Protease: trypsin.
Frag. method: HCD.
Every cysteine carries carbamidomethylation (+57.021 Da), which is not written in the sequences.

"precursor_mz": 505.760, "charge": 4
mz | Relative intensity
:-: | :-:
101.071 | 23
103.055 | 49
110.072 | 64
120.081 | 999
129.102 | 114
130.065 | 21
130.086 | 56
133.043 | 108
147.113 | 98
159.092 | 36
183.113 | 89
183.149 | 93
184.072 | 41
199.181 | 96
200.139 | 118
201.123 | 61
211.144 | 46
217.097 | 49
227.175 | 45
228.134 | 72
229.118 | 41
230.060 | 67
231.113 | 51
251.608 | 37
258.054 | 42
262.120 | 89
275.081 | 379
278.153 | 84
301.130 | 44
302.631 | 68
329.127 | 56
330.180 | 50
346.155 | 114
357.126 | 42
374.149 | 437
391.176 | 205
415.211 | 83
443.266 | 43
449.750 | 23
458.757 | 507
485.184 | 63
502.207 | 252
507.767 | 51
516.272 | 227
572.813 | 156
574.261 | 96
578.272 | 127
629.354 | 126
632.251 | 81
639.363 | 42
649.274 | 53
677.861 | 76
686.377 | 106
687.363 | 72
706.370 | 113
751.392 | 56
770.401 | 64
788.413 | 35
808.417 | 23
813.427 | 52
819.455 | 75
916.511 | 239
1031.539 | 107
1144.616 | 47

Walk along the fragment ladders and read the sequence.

Precursor record: m/z 505.760 | charge 4+ | neutral mass 2019.011 Da.

y ladder, starting at 19.018 for water plus a proton, read from the C-terminus:
y1 147.113: +128.095 = K
y2 278.153: +131.040 = M
y3 415.211: +137.058 = H
y4 578.272: +163.061 = Y
y5 706.370: +128.098 = K
y6 819.455: +113.085 = L/I
y7 916.511: +97.056 = P
y8 1031.539: +115.028 = D
y9 1144.616: +113.077 = L/I
From the end of the y ladder to the whole peptide (MH+): 875.40 = a gap (residues unknown)

The b series is read from the N-terminus and starts from a proton (1.007):
b2 275.081: +274.074 = a mass that would fit C(+57.02) + N
b3 374.149: +99.068 = V
b4 502.207: +128.058 = Q
b5 649.274: +147.067 = F

Joining the ladders at b 649.274 and y 1144.616: 227.14 = a mass that would fit A + R, or L/I + N, or Q + V

Together the steps give [274.074]VQF[227.14]LDPLKYHMK, with each open stretch written as its mass. L is written for L/I.

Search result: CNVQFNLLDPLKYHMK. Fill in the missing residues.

Gap 274.074 -> C(+57.02)N (274.074)
Gap 227.14 -> NL (227.127)
The peptide's calculated mass is 2019.007 Da.

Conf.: 0.99
Annotated peaks:
  147.11 y1
  278.15 y2
  415.21 y3
  578.27 y4
  706.37 y5
  819.46 y6
  916.51 y7
  458.76 y7(2+)
  1031.54 y8
  516.27 y8(2+)
  1144.62 y9
  572.81 y9(2+)
  629.35 y10(2+)
  686.38 y11(2+)
  275.08 b2
  374.15 b3
  502.21 b4
  649.27 b5
  129.10 y1-H2O
  130.09 y1-NH3
  677.86 y11-NH3(2+)
  751.39 y12-NH3(2+)
  258.05 b2-NH3
  357.13 b3-NH3
  485.18 b4-NH3
  632.25 b5-NH3
  133.04 a1
  346.16 a3
  183.15 internal PL-CO
  199.18 internal LL-CO
  200.14 internal VQ-CO
  201.12 internal LD-CO
  211.14 internal PL
  227.18 internal LL
  228.13 internal VQ
  229.12 internal LD
  262.12 internal FN
  301.13 internal YH
  639.36 internal PLKYH
  770.40 internal PLKYHM
  101.07 imm. Q
  110.07 imm. H
  120.08 imm. F